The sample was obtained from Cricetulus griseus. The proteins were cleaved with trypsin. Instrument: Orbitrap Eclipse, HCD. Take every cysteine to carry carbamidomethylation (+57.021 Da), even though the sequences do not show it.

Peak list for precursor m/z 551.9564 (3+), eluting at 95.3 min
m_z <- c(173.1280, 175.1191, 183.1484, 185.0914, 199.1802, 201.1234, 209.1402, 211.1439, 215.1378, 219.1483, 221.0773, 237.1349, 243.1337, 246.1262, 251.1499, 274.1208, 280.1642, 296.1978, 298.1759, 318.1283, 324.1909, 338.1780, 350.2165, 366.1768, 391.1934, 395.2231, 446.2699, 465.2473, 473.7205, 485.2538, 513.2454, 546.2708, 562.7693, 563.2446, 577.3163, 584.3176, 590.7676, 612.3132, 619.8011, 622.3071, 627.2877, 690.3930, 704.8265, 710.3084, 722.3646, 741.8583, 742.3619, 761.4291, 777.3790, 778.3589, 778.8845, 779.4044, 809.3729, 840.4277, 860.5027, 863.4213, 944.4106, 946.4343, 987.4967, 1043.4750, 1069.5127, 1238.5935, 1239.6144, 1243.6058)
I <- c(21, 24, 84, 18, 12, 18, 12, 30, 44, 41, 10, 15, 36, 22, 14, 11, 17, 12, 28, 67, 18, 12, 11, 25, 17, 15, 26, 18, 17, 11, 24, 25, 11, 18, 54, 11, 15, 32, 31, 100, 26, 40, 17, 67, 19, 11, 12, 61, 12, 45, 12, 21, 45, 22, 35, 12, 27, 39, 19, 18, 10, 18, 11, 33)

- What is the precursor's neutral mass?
  A neutral mass of 1652.847 Da follows from (m/z − 1.00728) × 3.

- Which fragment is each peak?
  175.12 (y1+) | 391.19 (y3+) | 563.24 (y5+) | 710.31 (y6+) | 809.37 (y7+) | 946.43 (y8+) | 473.72 (y8++) | 1243.61 (y11+) | 622.31 (y11++) | 722.36 (y13++) | 211.14 (b2+) | 298.18 (b3+) | 280.16 (b3-H2O+) | 183.15 (a2+) | 350.22 (internal LHV)

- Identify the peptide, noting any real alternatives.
  PLSLPSLHVFGDTDR, very strong, 99%